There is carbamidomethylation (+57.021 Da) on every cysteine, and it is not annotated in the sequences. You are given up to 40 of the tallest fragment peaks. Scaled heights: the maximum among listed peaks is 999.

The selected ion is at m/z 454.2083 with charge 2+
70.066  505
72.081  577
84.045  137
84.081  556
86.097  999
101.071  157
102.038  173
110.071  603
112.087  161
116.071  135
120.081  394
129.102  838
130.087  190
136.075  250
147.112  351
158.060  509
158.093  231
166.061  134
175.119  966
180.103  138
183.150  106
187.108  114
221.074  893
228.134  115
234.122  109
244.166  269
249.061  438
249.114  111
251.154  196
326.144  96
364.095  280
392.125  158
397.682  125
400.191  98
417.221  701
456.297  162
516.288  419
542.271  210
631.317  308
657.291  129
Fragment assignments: none
Match: no reliable match
Precursor neutral mass: 906.402 Da

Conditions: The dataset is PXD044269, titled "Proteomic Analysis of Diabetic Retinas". The sample derives from Mus musculus. Recorded for this sample: strain: C57BL/6J; material: retina; extract: global proteome (no glycan enrichment). Proteins were subjected to digestion with trypsin. Which instrument and fragmentation? LTQ Orbitrap Velos and HCD.